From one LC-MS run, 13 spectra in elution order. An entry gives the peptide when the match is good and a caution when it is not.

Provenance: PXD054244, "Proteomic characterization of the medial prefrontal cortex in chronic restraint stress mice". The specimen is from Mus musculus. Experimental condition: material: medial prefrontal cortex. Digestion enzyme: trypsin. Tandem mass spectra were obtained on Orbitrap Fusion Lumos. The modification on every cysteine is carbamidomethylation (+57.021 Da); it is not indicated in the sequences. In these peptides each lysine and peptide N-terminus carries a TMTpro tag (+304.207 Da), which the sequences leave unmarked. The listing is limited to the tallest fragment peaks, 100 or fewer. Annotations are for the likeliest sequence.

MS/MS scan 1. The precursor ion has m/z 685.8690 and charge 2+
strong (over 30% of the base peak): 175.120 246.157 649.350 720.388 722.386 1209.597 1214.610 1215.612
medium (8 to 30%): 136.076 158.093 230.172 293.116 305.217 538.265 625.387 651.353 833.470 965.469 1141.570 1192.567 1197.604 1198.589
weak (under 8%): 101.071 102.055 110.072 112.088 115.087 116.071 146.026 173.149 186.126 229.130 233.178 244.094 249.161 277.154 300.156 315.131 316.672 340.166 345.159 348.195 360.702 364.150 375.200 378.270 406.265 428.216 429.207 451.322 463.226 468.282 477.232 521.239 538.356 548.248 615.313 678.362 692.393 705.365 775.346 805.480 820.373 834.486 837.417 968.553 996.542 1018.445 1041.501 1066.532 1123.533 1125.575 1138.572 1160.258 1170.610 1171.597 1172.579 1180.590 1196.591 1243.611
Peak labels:
175.120,y1
246.157,y2
375.200,y3
538.265,y4
651.353,y5
722.386,y6
837.417,y7
965.469,y8
406.265,b1
649.350,b3
720.388,b4
833.470,b5
996.542,b6
1125.575,b7
158.093,y1-NH3
229.130,y2-NH3
521.239,y4-NH3
705.365,y6-NH3
378.270,a1
692.393,a4
805.480,a5
244.094,int. QD
249.161,int. LY-CO
277.154,int. LY
293.116,int. YE
300.156,int. DAL
315.131,int. QDA
348.195,int. ALY
364.150,int. YEA
428.216,int. QDAL
101.071,Q immonium
102.055,E immonium
112.088,R-NH3 immonium
136.076,Y immonium
305.217,tag ion
Assignment: TQDALYEAR [secure, 99%]
Matched intensity: 53%; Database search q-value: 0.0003; Protein: Voltage-dependent N-type calcium channel subunit alpha-1B (Cacna1b, O55017); Species: Mus musculus; Precursor neutral mass: 1369.723 Da

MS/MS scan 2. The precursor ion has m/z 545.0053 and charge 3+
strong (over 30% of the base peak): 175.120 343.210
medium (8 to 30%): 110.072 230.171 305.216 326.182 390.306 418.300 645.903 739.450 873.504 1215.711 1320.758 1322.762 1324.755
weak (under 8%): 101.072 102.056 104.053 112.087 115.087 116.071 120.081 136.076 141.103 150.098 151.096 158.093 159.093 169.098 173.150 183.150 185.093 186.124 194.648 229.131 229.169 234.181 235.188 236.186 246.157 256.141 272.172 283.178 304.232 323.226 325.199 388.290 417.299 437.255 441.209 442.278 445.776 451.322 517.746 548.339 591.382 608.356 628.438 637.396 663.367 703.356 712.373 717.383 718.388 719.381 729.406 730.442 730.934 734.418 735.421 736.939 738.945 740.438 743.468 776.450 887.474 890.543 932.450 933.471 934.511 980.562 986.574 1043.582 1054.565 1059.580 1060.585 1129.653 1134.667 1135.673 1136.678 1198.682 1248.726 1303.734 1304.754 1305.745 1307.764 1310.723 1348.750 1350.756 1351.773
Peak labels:
175.120,y1
246.157,y2
343.210,y3
890.543,y5
445.776,y5²⁺
1215.711,y8
608.356,y8²⁺
418.300,b1
628.438,b3
743.468,b4
645.903,b6²⁺
158.093,y1-NH3
229.131,y2-NH3
325.199,y3-H2O
326.182,y3-NH3
441.209,y4-NH3
1198.682,y8-NH3
390.306,a1
141.103,int. PA-CO
169.098,int. PA
548.339,int. DK
663.367,int. DKD
776.450,int. LDKD
873.504,int. PLDKD
112.087,R-NH3 immonium
305.216,tag ion
Assignment: LPLDKDPAR [secure, 99%]
Matched intensity: 55%; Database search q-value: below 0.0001; Protein: Plectin (Plec, Q9QXS1); Species: Mus musculus; Precursor neutral mass: 1631.994 Da

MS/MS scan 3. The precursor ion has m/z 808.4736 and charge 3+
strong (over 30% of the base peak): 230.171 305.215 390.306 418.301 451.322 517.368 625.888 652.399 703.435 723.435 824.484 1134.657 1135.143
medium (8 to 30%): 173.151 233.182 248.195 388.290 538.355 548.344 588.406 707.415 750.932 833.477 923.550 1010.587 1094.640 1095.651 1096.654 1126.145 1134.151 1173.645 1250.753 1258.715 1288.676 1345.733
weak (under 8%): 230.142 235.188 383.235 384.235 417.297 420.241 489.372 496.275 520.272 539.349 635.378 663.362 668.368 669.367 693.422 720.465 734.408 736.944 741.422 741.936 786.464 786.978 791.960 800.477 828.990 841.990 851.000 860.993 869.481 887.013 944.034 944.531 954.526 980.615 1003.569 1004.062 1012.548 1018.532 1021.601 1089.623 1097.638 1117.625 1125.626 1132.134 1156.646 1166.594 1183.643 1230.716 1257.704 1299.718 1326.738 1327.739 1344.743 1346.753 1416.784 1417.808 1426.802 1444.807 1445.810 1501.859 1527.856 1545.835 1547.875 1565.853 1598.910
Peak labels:
451.322,y1
538.355,y2
652.399,y3
723.435,y4
824.484,y5
923.550,y6
1010.587,y7
1173.645,y8
1288.676,y9
860.993,y10²⁺
1003.569,y13²⁺
418.301,b1
517.368,b2
588.406,b3
703.435,b4
1250.753,b6
625.888,b6²⁺
707.415,b7²⁺
750.932,b8²⁺
800.477,b9²⁺
851.000,b10²⁺
635.378,y3-NH3
741.936,b8-H2O²⁺
791.960,b9-NH3²⁺
841.990,b10-H2O²⁺
390.306,a1
489.372,a2
663.362,int. DKD
734.408,int. ADKD
305.215,tag ion
Assignment: IVADKDYSVTANSK [secure, 99%]
Matched intensity: 51%; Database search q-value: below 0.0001; Protein: L-lactate dehydrogenase B chain (Ldhb, P16125); Species: Mus musculus; Precursor neutral mass: 2422.399 Da

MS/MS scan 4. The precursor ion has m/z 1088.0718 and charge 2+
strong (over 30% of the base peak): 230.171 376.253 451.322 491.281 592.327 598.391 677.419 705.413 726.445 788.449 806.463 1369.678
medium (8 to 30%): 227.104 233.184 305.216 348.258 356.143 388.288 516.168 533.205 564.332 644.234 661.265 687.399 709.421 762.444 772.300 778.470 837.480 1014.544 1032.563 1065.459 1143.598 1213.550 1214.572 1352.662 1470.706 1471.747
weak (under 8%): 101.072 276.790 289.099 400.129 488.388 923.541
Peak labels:
451.322,y1
598.391,y2
726.445,y3
1014.544,y5
1369.678,y8
376.253,b1
491.281,b2
592.327,b3
705.413,b4
806.463,b5
1032.563,b7
709.421,y3-NH3
837.480,y4-NH3
1352.662,y8-NH3
687.399,b4-H2O
788.449,b5-H2O
348.258,a1
564.332,a3
677.419,a4
778.470,a5
227.104,int. PE
289.099,int. CQ
644.234,int. PEECQ
772.300,int. PEECQQ
101.072,Q immonium
305.216,tag ion
Assignment: ADTLTPEECQQFK [secure, 99%]
Matched intensity: 79%; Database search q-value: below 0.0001; Protein: Septin-7 (Septin7, O55131); Species: Mus musculus; Precursor neutral mass: 2174.129 Da

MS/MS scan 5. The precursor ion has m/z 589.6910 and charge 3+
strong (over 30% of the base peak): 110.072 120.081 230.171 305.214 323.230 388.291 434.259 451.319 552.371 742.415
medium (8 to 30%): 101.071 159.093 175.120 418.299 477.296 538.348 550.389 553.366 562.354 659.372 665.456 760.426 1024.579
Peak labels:
451.319,y1
552.371,y2
665.456,y3
434.259,b1
659.372,b3
760.426,b4
742.415,b4-H2O
101.071,Q immonium
305.214,tag ion
Assignment: EPQTITQLTK [secure, 99%]
Matched intensity: 48%; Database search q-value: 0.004; Precursor neutral mass: 1766.051 Da

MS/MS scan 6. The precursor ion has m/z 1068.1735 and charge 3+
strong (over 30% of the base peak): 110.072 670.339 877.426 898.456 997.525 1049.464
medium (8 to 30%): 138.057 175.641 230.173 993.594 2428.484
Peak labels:
877.426,y8
1049.464,y10
670.339,b3
898.456,b5
997.525,b6
110.072,H immonium
Assignment: YSDVEVPASVTGHSFASDGDSGTCSPLR [uncertain, 60%]
Precursor neutral mass: 3201.499 Da

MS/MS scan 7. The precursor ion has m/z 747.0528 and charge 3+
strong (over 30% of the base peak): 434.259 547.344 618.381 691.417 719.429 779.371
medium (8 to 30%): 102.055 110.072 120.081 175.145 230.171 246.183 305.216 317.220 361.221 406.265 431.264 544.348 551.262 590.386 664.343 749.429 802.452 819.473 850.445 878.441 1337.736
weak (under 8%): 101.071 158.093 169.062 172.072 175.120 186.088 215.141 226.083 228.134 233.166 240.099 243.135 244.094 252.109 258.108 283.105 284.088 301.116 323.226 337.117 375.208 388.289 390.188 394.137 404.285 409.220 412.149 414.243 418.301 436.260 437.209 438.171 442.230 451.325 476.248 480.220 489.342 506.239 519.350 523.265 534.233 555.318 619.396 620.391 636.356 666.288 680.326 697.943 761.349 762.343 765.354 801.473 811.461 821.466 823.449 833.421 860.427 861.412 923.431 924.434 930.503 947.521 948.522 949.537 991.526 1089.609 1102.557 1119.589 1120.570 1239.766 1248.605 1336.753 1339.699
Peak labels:
175.120,y1
551.262,y5
664.343,y6
850.445,y8
1120.570,y11
418.301,b1
489.342,b2
1119.589,b8
158.093,y1-NH3
534.233,y5-NH3
833.421,y8-NH3
1102.557,y11-H2O
101.071,Q immonium
102.055,E immonium
305.216,tag ion
Assignment: IAMPGSEEQAAVSIGATM[Oxidation]R [probable, 90%]
Matched intensity: 11%; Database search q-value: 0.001; Protein: Putative Polycomb group protein ASXL3 (Asxl3, Q8C4A5); Species: Mus musculus; Precursor neutral mass: 2238.137 Da

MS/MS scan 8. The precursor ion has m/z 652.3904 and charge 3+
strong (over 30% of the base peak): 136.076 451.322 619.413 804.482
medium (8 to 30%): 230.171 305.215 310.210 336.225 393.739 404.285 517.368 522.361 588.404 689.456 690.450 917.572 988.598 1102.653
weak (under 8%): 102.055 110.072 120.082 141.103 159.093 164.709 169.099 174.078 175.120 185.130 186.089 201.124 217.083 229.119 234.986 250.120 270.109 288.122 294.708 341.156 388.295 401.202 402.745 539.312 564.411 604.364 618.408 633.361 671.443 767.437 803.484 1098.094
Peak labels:
451.322,y1
522.361,y2
619.413,y3
310.210,y3²⁺
690.450,y4
404.285,b1
517.368,b2
588.404,b3
689.456,b4
804.482,b5
917.572,b6
988.598,b7
1102.653,b8
767.437,y12-H2O²⁺
671.443,b4-H2O
141.103,int. AP-CO
169.099,int. AP
185.130,int. IA
186.089,int. AN
201.124,int. DL-CO
217.083,int. TD
229.119,int. DL
270.109,int. ATD-H2O
288.122,int. ATD
136.076,Y immonium
305.215,tag ion
Assignment: VIATDLANYAPAK [secure, 99%]
Matched intensity: 79%; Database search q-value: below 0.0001; Protein: Sec1 family domain-containing protein 2 (Scfd2, Q8BTY8); Species: Mus musculus; Precursor neutral mass: 1954.149 Da

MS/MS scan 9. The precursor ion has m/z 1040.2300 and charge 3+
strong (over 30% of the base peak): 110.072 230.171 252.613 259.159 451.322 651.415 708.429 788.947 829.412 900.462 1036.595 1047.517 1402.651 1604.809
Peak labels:
451.322,y1
651.415,y3
708.429,y4
1036.595,y14²⁺
829.412,b4
900.462,b5
1047.517,b6
788.947,b8²⁺
Assignment: TEYMAFPKPFESSSSLGAEK [probable, 90%]
Matched intensity: 64%; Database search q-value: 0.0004; Protein: Pericentriolar material 1 protein (Pcm1, Q9R0L6); Species: Mus musculus; Precursor neutral mass: 3117.668 Da

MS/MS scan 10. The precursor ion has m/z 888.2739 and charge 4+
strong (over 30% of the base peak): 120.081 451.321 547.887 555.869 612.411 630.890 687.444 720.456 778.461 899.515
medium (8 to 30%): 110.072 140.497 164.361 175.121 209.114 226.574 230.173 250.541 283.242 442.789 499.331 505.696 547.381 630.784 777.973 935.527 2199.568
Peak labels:
451.321,y1
547.381,y4²⁺
442.789,b5²⁺
499.331,b6²⁺
555.869,b7²⁺
612.411,b8²⁺
720.456,b10²⁺
777.973,b11²⁺
899.515,b13²⁺
547.887,y4²⁺ M+1
Assignment: RPNVLLLLTDDQDAELGGMTPLKK [probable, 90%]
Matched intensity: 41%; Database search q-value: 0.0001; Protein: N-acetylglucosamine-6-sulfatase (Gns, Q8BFR4); Species: Mus musculus; Precursor neutral mass: 3549.066 Da

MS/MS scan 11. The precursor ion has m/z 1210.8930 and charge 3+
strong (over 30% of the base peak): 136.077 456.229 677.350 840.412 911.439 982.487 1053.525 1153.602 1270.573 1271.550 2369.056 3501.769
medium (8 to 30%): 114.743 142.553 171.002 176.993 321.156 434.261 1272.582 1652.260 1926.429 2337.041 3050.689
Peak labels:
1270.573,y10
434.261,b1
677.350,b3
840.412,b4
982.487,b6
1053.525,b7
136.077,Y immonium
Assignment: EENYAAAVDCYTQAIELDPNNAVYYCNR [probable, 90%]
Matched intensity: 45%; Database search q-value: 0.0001; Protein: Small glutamine-rich tetratricopeptide repeat-containing protein beta (Sgtb, Q8VD33); Species: Mus musculus; Precursor neutral mass: 3629.657 Da

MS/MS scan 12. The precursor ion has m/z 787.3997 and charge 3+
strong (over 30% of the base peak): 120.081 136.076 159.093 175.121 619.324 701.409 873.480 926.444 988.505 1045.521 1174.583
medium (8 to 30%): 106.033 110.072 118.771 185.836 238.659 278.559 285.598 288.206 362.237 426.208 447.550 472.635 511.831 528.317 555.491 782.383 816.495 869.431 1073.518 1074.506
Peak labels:
175.121,y1
288.206,y2
701.409,y6
873.480,y8
988.505,y9
1174.583,y10
362.237,b1
619.324,b3
782.383,b4
869.431,b5
926.444,b6
1073.518,b7
1045.521,a7
120.081,F immonium
136.076,Y immonium
159.093,W immonium
Assignment: GPCYSGFLWDTAANVELR [secure, 99%]
Matched intensity: 71%; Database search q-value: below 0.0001; Protein: Endonuclease/exonuclease/phosphatase family domain-containing protein 1 (Eepd1, Q3TGW2); Species: Mus musculus; Precursor neutral mass: 2359.177 Da

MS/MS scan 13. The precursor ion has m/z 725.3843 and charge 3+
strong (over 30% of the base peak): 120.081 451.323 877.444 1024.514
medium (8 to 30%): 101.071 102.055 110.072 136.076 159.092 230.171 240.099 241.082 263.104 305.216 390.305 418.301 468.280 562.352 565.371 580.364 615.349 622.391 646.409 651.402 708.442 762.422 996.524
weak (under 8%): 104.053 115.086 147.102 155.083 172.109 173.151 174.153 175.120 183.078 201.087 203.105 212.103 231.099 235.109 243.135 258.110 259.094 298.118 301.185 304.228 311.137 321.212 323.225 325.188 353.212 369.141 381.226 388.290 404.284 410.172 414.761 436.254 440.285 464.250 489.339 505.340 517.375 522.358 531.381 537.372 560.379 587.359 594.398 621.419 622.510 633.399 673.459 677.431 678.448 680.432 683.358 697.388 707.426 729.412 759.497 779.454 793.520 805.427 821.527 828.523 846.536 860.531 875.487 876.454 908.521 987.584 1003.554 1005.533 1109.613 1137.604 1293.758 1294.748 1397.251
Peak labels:
451.323,y1
580.364,y2
651.402,y3
779.454,y4
468.280,b1
615.349,b2
762.422,b3
877.444,b4
1024.514,b5
1137.604,b6
562.352,y2-H2O
381.226,y4-H2O²⁺
440.285,a1
587.359,a2
996.524,a5
183.078,int. AE-H2O
201.087,int. AE
231.099,int. EE-CO
235.109,int. FD-CO
240.099,int. EQ-H2O
241.082,int. EE-H2O
243.135,int. LE
258.110,int. EQ
259.094,int. EE
263.104,int. FD
410.172,int. FFD
101.071,Q immonium
102.055,E immonium
120.081,F immonium
136.076,Y immonium
305.216,tag ion
Assignment: YFFDFLEEQAEK [secure, 99%]
Matched intensity: 63%; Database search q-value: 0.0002; Protein: Plexin-D1 (Plxnd1, Q3UH93); Species: Mus musculus; Precursor neutral mass: 2173.131 Da